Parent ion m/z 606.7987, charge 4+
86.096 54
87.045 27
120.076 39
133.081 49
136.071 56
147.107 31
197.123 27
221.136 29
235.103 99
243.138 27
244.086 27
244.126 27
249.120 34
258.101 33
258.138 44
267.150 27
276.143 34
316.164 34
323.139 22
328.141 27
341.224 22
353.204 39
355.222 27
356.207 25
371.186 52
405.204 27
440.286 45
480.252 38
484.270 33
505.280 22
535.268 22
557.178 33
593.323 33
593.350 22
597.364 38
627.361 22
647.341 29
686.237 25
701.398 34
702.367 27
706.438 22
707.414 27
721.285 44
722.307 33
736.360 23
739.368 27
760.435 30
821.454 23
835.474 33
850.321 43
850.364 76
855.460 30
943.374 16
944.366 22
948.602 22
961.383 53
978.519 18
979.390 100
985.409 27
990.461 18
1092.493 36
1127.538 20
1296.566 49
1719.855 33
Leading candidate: GAEILIYPSAIGFLEEDSNEEK
Probability: 90%
PTMs: none
Chemical formula: C108H166N24O39
Calculated mass: 2423.1744 Da
Explained intensity: 20%
Fragment ions:
mz,ion
979.390,y8
86.096,immonium L/I
961.383,y8-H2O
371.186,b4
1296.566,y11
597.364,b6
484.270,b5
760.435,b7
405.204,y3

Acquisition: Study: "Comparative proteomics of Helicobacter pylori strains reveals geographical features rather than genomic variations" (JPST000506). Sample details: organism: Helicobacter pylori. Proteins were subjected to digestion with trypsin.